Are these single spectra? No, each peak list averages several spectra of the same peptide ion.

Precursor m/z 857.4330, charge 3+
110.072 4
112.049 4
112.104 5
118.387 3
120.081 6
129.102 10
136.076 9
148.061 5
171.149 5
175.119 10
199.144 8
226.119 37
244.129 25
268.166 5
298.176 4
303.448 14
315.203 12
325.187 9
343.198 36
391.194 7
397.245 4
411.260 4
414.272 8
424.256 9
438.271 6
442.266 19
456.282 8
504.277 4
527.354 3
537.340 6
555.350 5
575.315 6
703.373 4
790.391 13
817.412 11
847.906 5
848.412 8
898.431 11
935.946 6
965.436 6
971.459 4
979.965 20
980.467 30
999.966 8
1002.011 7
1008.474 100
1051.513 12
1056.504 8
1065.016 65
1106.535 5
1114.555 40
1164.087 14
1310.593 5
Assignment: GSVVVLGYTDRIGSDAYNQALSER (99%)
Mods: none
Elemental formula: C110H176N32O39
Calculated monoisotopic mass: 2569.2772 Da
Bonds covered: 16 of 23
Order taken from the database: G1-V3, R11-I12, G13-D15, A16-Y17, S22-E23
Peak assignments:
136.076 imm. Y
171.149 internal VV-CO
175.119 y1+
199.144 internal VV
226.119 b3-H2O+
244.129 b3+
315.203 a4+
325.187 b4-H2O+
343.198 b4+
391.194 y3+
414.272 a5+
424.256 b5-H2O+
442.266 b5+
504.277 y4+
527.354 a6+
537.340 b6-H2O+
555.350 b6+
575.315 y5+
703.373 y6+
790.391 y14++
817.412 y7+
847.906 y15++
848.412 y15++ iso1
898.431 y16++
971.459 y17-NH3++
979.965 y17++
980.467 y17++ iso1
999.966 y18-NH3++
1008.474 y18++
1051.513 y9+
1056.504 y19-NH3++
1065.016 y19++
1114.555 y20++
1164.087 y21++
1310.593 y12+

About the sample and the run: The sample was taken from Escherichia coli. Fragmentation technique: HCD.